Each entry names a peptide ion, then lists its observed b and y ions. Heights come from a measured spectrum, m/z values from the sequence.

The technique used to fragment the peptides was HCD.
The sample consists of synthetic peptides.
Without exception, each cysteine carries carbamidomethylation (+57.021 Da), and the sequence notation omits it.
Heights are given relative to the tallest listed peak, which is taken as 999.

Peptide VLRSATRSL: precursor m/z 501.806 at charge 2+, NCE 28
132.102 190 y1
213.160 310 b2
219.134 440 y2
369.261 420 b3
392.743 919 b7²⁺
395.730 290 y7²⁺
436.259 340 b8²⁺
452.272 100 y8²⁺
476.283 150 y4
547.320 240 y5
628.378 150 b6
634.352 999 y6

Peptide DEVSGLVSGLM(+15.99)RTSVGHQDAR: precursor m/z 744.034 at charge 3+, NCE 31
175.119 90 y1
245.077 999 b2
246.156 519 y2
344.145 190 b3
431.177 60 b4
488.199 40 b5
489.242 20 y4
563.789 30 y10²⁺
601.283 60 b6
626.300 10 y5
637.307 40 y11²⁺
683.322 50 y6
700.351 20 b7
722.360 120 y13²⁺
724.856 20 b14²⁺
765.876 390 y14²⁺
782.390 40 y7
787.383 10 b8
802.901 30 b16²⁺
815.410 390 y15²⁺
871.952 100 y16²⁺
900.463 340 y17²⁺
935.460 60 b18²⁺
943.979 719 y18²⁺
970.470 20 y9
993.513 140 y19²⁺

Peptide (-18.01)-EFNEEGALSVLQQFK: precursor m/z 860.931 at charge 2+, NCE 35
147.113 370 y1
259.108 170 b2
294.181 280 y2
373.151 999 b3
422.240 270 y3
502.193 519 b4
550.298 310 y4
631.236 150 b5
663.382 579 y5
688.257 470 b6
759.294 240 b7
762.451 310 y6
849.483 759 y7
962.567 470 y8
1033.604 140 y9
1090.625 500 y10
1219.668 170 y11

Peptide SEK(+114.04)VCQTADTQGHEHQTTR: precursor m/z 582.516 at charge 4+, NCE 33
175.119 40 y1
217.082 260 b2
230.114 50 b3²⁺
276.167 40 y2
359.663 40 b5²⁺
377.214 70 y3
398.859 30 y10³⁺
423.692 30 b6²⁺
437.201 50 y11³⁺
454.720 70 y7²⁺
459.220 230 b3
474.216 30 b7²⁺
483.231 180 y8²⁺
505.273 150 y4
547.260 90 y9²⁺
558.288 210 b4
590.592 80 y15³⁺
597.784 579 y10²⁺
642.332 230 y5
655.298 979 y11²⁺
681.801 120 b11²⁺
690.816 999 y12²⁺
704.328 190 y17³⁺
718.319 130 b5
741.340 749 y13²⁺
771.374 170 y6
805.369 100 y14²⁺
846.377 70 b6
885.385 180 y15²⁺
908.433 70 y7
947.425 30 b7
965.455 200 y8

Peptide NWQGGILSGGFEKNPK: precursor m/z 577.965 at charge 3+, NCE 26
244.166 50 y2
301.130 220 b2
358.208 30 y3
429.188 110 b3
438.732 10 y8²⁺
482.248 70 y9²⁺
486.303 30 y4
538.790 120 y10²⁺
595.332 30 y11²⁺
623.843 90 y12²⁺
652.354 959 y13²⁺
656.315 10 b6
716.383 999 y14²⁺
809.423 50 y15²⁺
819.436 30 y7
876.457 90 y8
963.489 130 y9
1076.573 60 y10

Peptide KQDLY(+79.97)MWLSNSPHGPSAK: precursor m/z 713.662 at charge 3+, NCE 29
147.113 180 y1
257.161 50 b2
298.661 70 y6²⁺
347.188 200 y7²⁺
390.704 50 y8²⁺
402.235 80 y4
447.725 70 y9²⁺
459.256 300 y5
485.272 50 b4
491.241 310 y10²⁺
523.214 340 b7²⁺
547.783 260 y11²⁺
596.315 70 y6
623.272 50 b9²⁺
640.823 60 y12²⁺
693.368 589 y7
706.343 60 y13²⁺
723.810 80 b11²⁺
728.302 160 b5
780.400 260 y8
840.866 90 b13²⁺
859.342 719 b6
869.376 180 b14²⁺
884.400 60 y15²⁺
894.443 330 y9
941.913 210 y16²⁺
981.475 999 y10
996.937 190 b17²⁺
1045.421 849 b7
1094.559 340 y11
1158.505 290 b8

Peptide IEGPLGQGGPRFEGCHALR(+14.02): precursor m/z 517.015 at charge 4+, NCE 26
243.134 240 b2
300.155 40 b3
364.187 10 y6²⁺
373.256 10 y3
457.563 10 y12³⁺
556.951 80 y15³⁺
589.302 250 y16³⁺
608.309 999 y17³⁺
628.819 20 y10²⁺
651.323 110 y18³⁺
657.330 40 y11²⁺
685.841 210 y12²⁺
749.870 90 y13²⁺
778.370 420 b15²⁺
834.923 160 y15²⁺
883.449 10 y16²⁺